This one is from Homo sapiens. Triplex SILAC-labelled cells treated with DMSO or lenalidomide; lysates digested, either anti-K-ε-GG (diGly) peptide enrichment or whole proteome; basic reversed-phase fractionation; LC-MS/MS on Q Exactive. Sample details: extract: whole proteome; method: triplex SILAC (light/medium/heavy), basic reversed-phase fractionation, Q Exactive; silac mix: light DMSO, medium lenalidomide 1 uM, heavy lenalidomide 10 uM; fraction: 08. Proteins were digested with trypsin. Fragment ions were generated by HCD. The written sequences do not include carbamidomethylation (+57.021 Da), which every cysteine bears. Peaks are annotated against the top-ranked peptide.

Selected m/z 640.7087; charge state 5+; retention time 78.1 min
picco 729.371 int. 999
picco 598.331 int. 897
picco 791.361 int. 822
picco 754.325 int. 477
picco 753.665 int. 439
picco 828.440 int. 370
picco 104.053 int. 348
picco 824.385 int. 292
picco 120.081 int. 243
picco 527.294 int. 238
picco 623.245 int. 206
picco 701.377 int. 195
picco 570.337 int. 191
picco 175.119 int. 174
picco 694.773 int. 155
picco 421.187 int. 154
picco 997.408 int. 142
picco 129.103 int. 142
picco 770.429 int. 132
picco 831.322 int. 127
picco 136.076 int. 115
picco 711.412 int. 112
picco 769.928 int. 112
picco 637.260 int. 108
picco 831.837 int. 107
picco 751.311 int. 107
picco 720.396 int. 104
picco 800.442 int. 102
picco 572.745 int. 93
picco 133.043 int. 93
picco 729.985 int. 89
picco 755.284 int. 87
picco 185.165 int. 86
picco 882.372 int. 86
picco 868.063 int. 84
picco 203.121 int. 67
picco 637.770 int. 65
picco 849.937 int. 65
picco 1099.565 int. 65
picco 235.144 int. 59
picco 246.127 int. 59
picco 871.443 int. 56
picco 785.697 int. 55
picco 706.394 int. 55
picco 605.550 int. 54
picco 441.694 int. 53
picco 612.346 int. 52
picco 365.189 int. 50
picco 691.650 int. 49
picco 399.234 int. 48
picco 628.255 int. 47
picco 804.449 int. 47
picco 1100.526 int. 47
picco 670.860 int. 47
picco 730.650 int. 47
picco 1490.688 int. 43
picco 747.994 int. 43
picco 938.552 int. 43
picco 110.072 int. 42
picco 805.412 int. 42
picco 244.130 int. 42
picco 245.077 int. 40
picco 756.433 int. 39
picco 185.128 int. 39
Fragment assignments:
* 175.119 = y1 +R
* 421.187 = y3 +MD
* 623.245 = y5 +SD
* 882.372 = y7 +KM
* 441.694 = y7^2
* 997.408 = y8 +D
* 572.745 = y9^2 +F
* 637.260 = y10^2 +E
* 694.773 = y11^2 +D
* 751.311 = y12^2 +I
* 691.650 = y17^3
* 729.985 = y18^3 +D
* 753.665 = y19^3 +A
* 791.361 = y20^3 +L
* 824.385 = y21^3 +V
* 868.063 = y22^3 +M
* 399.234 = b3 +RLE
* 527.294 = b5 +AG
* 598.331 = b6 +A
* 729.371 = b7 +M
* 365.189 = b7^2
* 828.440 = b8 +V
* 670.860 = b13^2
* 720.396 = b14^2 +V
* 769.928 = b15^2 +V
* 849.937 = b16^2 +C
* 628.255 = y10-H2O^2
* 570.337 = a6
* 701.377 = a7
* 800.442 = a8
* 185.128 = int(LA)
* 244.130 = int(DK)
* 245.077 = int(DE)
* 104.053 = imm(M)
* 120.081 = imm(F)
* 133.043 = imm(C(cam))
* 770.429 = b15^2 M+1
Best hit: RLEAGAMVLADRGVVCIDEFDKMSDMDR
Confidence in the match: confident, 99%
Modifications: only the fixed ones | Chemical formula: C132H219N39O45S4 | Precursor error: +4.4 ppm | Explained intensity: 77% | Cleavages seen: 20 of 27 | Protein match: DNA replication licensing factor MCM3 (MCM3, P25205) | Taxon: Homo sapiens | Observed mass: 3198.507 Da | Order not shown by the fragments: R1-E3, A4-G5, R12-G13, K22-M23, S24-D25, M26-D27